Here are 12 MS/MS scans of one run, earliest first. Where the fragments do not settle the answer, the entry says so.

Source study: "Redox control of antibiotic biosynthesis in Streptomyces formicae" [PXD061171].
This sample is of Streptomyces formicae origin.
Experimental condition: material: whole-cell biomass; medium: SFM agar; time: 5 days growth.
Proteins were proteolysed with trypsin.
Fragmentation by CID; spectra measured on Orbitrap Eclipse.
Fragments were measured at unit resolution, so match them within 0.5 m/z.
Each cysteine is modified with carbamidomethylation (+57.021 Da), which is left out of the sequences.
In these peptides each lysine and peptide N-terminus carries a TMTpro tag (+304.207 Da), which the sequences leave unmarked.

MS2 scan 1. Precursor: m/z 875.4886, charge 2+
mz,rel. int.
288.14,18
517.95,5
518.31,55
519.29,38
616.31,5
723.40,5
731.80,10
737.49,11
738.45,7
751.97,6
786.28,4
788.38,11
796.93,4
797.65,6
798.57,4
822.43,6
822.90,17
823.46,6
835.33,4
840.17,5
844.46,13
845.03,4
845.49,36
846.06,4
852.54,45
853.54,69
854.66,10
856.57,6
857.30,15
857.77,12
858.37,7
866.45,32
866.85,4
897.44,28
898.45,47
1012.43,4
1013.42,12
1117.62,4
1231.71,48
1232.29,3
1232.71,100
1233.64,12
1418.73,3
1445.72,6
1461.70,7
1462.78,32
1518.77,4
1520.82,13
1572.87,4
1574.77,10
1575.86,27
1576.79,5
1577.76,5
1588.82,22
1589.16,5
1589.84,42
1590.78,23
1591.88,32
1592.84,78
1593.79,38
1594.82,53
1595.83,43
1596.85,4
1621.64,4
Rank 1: KDTYDTELR as its M+1 isotope (0.95)
PTMs: only the fixed ones
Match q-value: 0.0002
Species: Streptomyces formicae
Assigned peaks:
| m/z | ion |
|---|---|
| 288.14 | y2+ |
| 518.31 | y4+ |
| 737.49 | b1+ |
| 738.45 | b1+ iso1 |
| 852.54 | b2+ |
| 866.45 | p-H2O++ |
| 897.44 | y7+ |
| 1012.43 | y8+ |
| 1231.71 | b5+ |
| 1461.70 | b7+ |
| 1574.77 | b8+ |

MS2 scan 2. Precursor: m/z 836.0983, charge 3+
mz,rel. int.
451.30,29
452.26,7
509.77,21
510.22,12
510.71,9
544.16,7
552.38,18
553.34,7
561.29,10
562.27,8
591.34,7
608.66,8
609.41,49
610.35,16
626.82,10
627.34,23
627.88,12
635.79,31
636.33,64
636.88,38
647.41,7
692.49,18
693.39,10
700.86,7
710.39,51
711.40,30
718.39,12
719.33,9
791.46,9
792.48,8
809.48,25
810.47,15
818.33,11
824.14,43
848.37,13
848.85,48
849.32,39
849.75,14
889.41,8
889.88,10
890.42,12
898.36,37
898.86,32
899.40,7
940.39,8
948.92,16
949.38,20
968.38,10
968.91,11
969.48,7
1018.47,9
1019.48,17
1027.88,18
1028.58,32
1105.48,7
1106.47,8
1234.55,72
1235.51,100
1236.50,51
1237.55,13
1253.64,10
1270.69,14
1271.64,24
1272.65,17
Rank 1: GVDAAGNESEPSNYVTGTK as its M+2 isotope (0.50); or GVDAAGNESEPSN[Deamidated]YVTGTK as its M+1 isotope (0.40); or GVDAAGN[Deamidated]ESEPSNYVTGTK as its M+1 isotope (0.05)
Species: Streptomyces formicae
Assigned peaks (top candidate):
| m/z | ion |
|---|---|
| 451.30 | y1+ |
| 452.26 | y1+ iso1 |
| 552.38 | y2+ |
| 591.34 | y3-H2O+ |
| 609.41 | y3+ |
| 610.35 | y3+ iso1 |
| 636.33 | y9++ |
| 647.41 | b4+ |
| 710.39 | y4+ |
| 711.40 | y4+ iso1 |
| 718.39 | b5+ |
| 791.46 | y5-H2O+ |
| 809.48 | y5+ |
| 810.47 | y5+ iso1 |
| 848.85 | b14++ |
| 889.41 | b7+ |
| 898.36 | b15++ |
| 948.92 | b16++ |
| 1018.47 | b8+ |
| 1105.48 | b9+ |
| 1234.55 | b10+ |
| 1253.64 | y9-NH3+ |
| 1270.69 | y9+ |

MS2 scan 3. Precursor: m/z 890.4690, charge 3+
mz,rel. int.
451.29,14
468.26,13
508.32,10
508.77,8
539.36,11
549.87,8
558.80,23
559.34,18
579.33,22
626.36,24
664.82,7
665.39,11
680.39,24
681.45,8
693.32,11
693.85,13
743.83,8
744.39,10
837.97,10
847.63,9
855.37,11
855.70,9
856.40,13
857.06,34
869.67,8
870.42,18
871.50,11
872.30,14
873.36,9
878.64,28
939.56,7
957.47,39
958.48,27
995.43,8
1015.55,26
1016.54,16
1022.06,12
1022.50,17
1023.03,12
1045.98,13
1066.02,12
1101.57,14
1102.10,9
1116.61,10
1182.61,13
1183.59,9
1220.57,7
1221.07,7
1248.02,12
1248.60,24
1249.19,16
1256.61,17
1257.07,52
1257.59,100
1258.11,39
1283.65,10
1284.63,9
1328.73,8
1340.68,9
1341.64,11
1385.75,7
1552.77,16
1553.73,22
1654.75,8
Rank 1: YASPFSPQTGPDTPTHTGAK as its M+1 isotope (0.85); or YASPFSPQ[Deamidated]TGPDTPTHTGAK (0.15)
PTMs: only the fixed ones
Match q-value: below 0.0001
Species: Streptomyces formicae
Assigned peaks (top candidate):
| m/z | ion |
|---|---|
| 451.29 | y1+ |
| 468.26 | b1+ |
| 508.32 | y7++ |
| 539.36 | b2+ |
| 558.80 | y8++ |
| 579.33 | y3+ |
| 626.36 | b3+ |
| 664.82 | y10++ |
| 680.39 | y4+ |
| 681.45 | y4+ iso1 |
| 693.85 | y11++ |
| 744.39 | y12++ |
| 856.40 | y14++ |
| 870.42 | b5+ |
| 871.50 | b5+ iso1 |
| 939.56 | b6-H2O+ |
| 957.47 | b6+ |
| 958.48 | b6+ iso1 |
| 995.43 | b16++ |
| 1015.55 | y7+ |
| 1016.54 | y7+ iso1 |
| 1022.50 | y17++ |
| 1045.98 | b17++ |
| 1116.61 | y8+ |
| 1182.61 | b8+ |
| 1183.59 | b8+ iso1 |
| 1283.65 | b9+ |
| 1284.63 | b9+ iso1 |
| 1328.73 | y10+ |
| 1340.68 | b10+ |
| 1385.75 | y11+ |
| 1552.77 | b12+ |

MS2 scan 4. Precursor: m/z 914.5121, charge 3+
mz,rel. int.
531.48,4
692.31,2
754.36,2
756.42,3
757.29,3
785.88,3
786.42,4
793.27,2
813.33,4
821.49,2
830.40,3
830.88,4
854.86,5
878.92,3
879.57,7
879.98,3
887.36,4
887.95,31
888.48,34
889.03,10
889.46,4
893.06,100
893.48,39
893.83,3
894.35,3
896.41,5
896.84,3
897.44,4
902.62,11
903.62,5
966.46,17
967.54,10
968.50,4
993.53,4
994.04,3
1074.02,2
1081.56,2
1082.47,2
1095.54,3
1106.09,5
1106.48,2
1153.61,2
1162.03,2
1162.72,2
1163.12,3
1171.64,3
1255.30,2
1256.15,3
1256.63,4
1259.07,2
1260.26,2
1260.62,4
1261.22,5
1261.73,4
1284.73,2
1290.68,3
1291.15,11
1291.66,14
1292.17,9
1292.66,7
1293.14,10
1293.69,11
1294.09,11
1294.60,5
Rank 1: LIYCSGTAGKDPLGM[Oxidation]TK as its M+1 isotope (0.99)
PTMs: oxidation on M15
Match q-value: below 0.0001
Species: Streptomyces formicae
Assigned peaks:
| m/z | ion |
|---|---|
| 531.48 | b2+ |
| 756.42 | y4+ |
| 888.48 | b11++ |
| 966.46 | y6+ |
| 967.54 | y6+ iso1 |

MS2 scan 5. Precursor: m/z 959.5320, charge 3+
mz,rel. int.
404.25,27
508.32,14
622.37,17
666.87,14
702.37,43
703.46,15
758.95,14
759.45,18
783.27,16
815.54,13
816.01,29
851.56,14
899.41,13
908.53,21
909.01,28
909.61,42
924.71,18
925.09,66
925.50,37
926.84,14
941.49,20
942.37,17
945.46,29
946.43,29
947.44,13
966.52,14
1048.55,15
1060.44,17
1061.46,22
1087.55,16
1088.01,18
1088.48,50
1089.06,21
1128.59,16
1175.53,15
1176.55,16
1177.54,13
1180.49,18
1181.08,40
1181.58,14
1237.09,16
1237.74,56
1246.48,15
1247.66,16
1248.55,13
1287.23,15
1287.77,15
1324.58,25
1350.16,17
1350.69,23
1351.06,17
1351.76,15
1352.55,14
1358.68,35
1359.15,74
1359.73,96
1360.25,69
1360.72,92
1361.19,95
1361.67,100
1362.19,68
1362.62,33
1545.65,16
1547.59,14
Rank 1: VLGQPVKGELADDYCGGGK as its M+1 isotope (0.60); or VLGQ[Deamidated]PVKGELADDYCGGGK (0.40)
Species: Streptomyces formicae
Assigned peaks (top candidate):
| m/z | ion |
|---|---|
| 404.25 | b1+ |
| 508.32 | y2+ |
| 622.37 | y4+ |
| 702.37 | b4+ |
| 703.46 | b4+ iso1 |
| 759.45 | b9++ |
| 816.01 | b10++ |
| 909.01 | b12++ |
| 945.46 | y6+ |
| 966.52 | b13++ |
| 1060.44 | y7+ |
| 1088.01 | y15++ |
| 1175.53 | y8+ |
| 1180.49 | y17++ |
| 1237.09 | y18++ |
| 1246.48 | y9+ |
| 1359.73 | y10+ |
| 1545.65 | y12+ |

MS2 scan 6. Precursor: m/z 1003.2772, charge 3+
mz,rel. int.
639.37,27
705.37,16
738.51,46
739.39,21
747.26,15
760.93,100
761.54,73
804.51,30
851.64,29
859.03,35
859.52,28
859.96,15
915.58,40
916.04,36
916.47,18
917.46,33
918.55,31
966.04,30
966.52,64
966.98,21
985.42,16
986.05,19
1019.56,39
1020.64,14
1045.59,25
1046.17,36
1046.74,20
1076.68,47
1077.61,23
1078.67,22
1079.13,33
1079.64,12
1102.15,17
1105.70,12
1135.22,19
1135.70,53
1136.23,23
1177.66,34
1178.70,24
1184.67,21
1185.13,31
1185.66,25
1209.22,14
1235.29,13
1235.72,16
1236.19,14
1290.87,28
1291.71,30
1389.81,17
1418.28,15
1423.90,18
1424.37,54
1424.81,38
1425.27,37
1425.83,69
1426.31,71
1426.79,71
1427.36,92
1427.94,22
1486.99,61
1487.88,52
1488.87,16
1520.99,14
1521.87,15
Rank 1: TNANVIGGGKPVLTGPAIVTSK as its M+1 isotope (0.99)
PTMs: only the fixed ones
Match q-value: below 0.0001
Species: Streptomyces formicae
Assigned peaks:
| m/z | ion |
|---|---|
| 639.37 | y3+ |
| 705.37 | b4+ |
| 738.51 | y4+ |
| 739.39 | y4+ iso1 |
| 760.93 | b10++ |
| 804.51 | b5+ |
| 851.64 | y5+ |
| 859.03 | b12++ |
| 915.58 | b13++ |
| 917.46 | b6+ |
| 966.52 | b14++ |
| 1019.56 | y7+ |
| 1020.64 | y7+ iso1 |
| 1045.59 | y16++ |
| 1076.68 | y8+ |
| 1077.61 | y8+ iso1 |
| 1079.13 | b17++ |
| 1102.15 | y17++ |
| 1135.22 | b18++ |
| 1177.66 | y9+ |
| 1178.70 | y9+ iso1 |
| 1185.13 | b19++ |
| 1209.22 | y19++ |
| 1235.29 | b20++ or y20-H2O++ |
| 1290.87 | y10+ |
| 1389.81 | y11+ |
| 1486.99 | y12+ |
| 1487.88 | y12+ iso1 |
| 1520.99 | b10+ |
| 1521.87 | b10+ iso1 |

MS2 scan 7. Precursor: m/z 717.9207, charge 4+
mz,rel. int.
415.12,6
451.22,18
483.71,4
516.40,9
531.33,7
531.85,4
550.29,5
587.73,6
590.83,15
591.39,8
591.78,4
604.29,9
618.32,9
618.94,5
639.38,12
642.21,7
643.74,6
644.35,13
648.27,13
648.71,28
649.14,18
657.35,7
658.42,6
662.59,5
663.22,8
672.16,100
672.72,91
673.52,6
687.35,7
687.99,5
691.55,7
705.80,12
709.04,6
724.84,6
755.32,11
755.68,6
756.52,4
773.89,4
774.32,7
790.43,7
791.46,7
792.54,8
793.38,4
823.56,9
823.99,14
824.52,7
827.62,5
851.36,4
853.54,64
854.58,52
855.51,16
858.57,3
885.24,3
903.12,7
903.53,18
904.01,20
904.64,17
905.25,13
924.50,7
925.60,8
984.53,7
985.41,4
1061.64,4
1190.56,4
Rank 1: ALDSGKPLGVVCHAPAALLAAAR as its M+2 isotope (0.99)
PTMs: only the fixed ones
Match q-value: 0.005
Species: Streptomyces formicae
Assigned peaks:
| m/z | ion |
|---|---|
| 531.33 | y11++ |
| 590.83 | b6++ |
| 604.29 | b3+ |
| 639.38 | b7++ |
| 648.71 | b13+++ |
| 672.16 | b14+++ |
| 691.55 | b4+ |
| 755.32 | y20+++ |
| 823.99 | b11++ |
| 853.54 | y9+ |
| 904.01 | b12++ |
| 924.50 | y10+ |
| 1061.64 | y11+ |

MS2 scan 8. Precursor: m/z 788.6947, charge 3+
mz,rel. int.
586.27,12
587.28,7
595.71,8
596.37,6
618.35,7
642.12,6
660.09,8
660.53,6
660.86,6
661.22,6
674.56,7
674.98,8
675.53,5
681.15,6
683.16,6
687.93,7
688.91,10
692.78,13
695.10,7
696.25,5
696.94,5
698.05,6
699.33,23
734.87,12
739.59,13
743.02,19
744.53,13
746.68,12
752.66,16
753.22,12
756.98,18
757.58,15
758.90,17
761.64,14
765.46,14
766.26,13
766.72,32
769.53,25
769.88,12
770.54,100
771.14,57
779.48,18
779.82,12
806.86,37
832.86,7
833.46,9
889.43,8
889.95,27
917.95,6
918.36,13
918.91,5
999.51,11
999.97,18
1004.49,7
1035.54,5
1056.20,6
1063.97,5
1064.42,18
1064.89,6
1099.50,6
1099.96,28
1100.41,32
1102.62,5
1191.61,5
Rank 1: QALEEEGEETEDLGYEAF as its M+1 isotope (0.45); or Q[Deamidated]ALEEEGEETEDLGYEAF (0.15)
Assigned peaks (top candidate):
| m/z | ion |
|---|---|
| 586.27 | y5+ |
| 660.53 | b9++ |
| 699.33 | y6+ |
| 766.72 | b11-H2O++ |
| 832.86 | b12++ |
| 889.43 | b13++ |
| 917.95 | b14++ |
| 999.51 | b15++ |
| 1004.49 | b6+ |
| 1063.97 | b16++ |
| 1099.96 | b17++ |

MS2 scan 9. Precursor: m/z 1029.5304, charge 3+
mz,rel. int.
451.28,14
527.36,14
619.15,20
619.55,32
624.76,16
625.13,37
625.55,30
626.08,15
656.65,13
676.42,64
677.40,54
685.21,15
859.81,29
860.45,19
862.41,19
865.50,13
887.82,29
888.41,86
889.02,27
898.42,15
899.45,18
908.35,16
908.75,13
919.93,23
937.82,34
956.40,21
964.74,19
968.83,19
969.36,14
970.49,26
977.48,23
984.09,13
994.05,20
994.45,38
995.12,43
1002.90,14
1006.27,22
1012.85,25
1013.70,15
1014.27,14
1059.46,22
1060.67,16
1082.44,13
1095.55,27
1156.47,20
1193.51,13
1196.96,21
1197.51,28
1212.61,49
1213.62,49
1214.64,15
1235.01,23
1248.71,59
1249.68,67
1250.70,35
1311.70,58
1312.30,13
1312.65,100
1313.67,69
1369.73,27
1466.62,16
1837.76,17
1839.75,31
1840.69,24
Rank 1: TDTLYAGWVGPDAGEPSTTWGPAK as its M+1 isotope (0.90)
PTMs: only the fixed ones
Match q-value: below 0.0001
Species: Streptomyces formicae
Assigned peaks:
| m/z | ion |
|---|---|
| 451.28 | y1+ |
| 619.55 | y3+ |
| 625.13 | y9++ |
| 676.42 | y4+ |
| 859.81 | y14++ |
| 862.41 | y5+ |
| 888.41 | y15++ |
| 898.42 | b5+ |
| 919.93 | b15++ |
| 937.82 | y16++ |
| 1059.46 | y18++ |
| 1212.61 | b8+ |
| 1248.71 | y9+ |
| 1311.70 | b9+ |
| 1837.76 | b15+ |

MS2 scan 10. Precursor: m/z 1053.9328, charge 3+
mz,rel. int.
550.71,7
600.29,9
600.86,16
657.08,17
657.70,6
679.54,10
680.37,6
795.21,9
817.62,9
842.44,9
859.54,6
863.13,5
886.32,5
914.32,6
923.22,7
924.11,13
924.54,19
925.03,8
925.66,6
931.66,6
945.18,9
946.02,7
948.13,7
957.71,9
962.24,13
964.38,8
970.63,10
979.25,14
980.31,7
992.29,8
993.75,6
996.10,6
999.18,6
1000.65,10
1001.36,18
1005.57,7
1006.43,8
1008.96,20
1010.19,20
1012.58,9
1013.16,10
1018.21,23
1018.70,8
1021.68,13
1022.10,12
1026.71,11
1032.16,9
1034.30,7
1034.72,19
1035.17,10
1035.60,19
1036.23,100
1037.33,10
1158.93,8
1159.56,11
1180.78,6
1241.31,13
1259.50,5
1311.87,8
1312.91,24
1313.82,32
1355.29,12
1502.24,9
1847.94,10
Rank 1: KTYVVIPGSVFFNQQYGGGGK as its M+1 isotope (0.85)
PTMs: only the fixed ones
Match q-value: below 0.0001
Species: Streptomyces formicae
Assigned peaks:
| m/z | ion |
|---|---|
| 657.08 | b6++ |
| 679.54 | y5+ |
| 842.44 | y6+ |
| 924.11 | y15++ |
| 970.63 | y7+ |
| 1159.56 | b15++ |
| 1312.91 | b6+ |

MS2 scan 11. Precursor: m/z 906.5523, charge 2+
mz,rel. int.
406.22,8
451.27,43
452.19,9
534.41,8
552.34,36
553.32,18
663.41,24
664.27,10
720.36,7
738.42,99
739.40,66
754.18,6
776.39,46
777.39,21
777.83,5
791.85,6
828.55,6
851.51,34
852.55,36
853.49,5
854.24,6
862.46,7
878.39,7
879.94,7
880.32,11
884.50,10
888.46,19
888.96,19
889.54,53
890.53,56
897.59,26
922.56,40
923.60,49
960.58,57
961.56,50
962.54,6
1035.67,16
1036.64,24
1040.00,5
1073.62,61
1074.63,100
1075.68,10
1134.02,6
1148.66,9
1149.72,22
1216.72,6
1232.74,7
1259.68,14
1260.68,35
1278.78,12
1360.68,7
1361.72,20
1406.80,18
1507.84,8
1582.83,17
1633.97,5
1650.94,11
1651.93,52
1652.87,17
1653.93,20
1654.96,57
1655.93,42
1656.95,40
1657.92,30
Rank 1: TQELIAIWTK as its M+1 isotope (0.99)
PTMs: only the fixed ones
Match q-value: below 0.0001
Species: Streptomyces formicae
Assigned peaks:
| m/z | ion |
|---|---|
| 406.22 | b1+ |
| 451.27 | y1+ |
| 452.19 | y1+ iso1 |
| 552.34 | y2+ |
| 663.41 | b3+ |
| 664.27 | b3+ iso1 |
| 720.36 | y3-H2O+ |
| 738.42 | y3+ |
| 776.39 | b4+ |
| 777.39 | b4+ iso1 |
| 851.51 | y4+ |
| 889.54 | b5+ |
| 922.56 | y5+ |
| 960.58 | b6+ |
| 1035.67 | y6+ |
| 1073.62 | b7+ |
| 1148.66 | y7+ |
| 1259.68 | b8+ |
| 1360.68 | b9+ |

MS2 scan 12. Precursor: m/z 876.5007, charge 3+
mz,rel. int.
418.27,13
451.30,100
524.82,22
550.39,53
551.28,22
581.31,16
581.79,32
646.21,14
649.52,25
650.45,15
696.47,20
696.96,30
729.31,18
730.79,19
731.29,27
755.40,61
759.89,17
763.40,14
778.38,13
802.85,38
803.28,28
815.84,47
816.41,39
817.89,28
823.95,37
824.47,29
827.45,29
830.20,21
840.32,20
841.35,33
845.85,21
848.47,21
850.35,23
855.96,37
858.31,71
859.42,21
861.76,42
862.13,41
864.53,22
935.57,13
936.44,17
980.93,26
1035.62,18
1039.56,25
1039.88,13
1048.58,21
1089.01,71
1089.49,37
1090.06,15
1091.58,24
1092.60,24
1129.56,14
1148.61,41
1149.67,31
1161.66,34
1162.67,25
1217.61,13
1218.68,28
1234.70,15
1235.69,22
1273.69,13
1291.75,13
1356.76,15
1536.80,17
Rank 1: AFELGLLIETSGPESEVVK as its M+1 isotope (0.90); or AFELGLLLETSGPESEVVK as its M+1 isotope (0.05)
PTMs: only the fixed ones
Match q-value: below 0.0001
Assigned peaks (top candidate):
| m/z | ion |
|---|---|
| 451.30 | y1+ |
| 550.39 | y2+ |
| 551.28 | y2+ iso1 |
| 646.21 | b9++ |
| 649.52 | y3+ |
| 696.47 | b10++ |
| 778.38 | y4+ |
| 848.47 | y5-NH3+ |
| 935.57 | b6+ |
| 1048.58 | b7+ |
| 1089.01 | b18++ |
| 1091.58 | y7+ |
| 1148.61 | y8+ |
| 1149.67 | y8+ iso1 |
| 1161.66 | b8+ |
| 1162.67 | b8+ iso1 |
| 1218.68 | y9-NH3+ |
| 1235.69 | y9+ |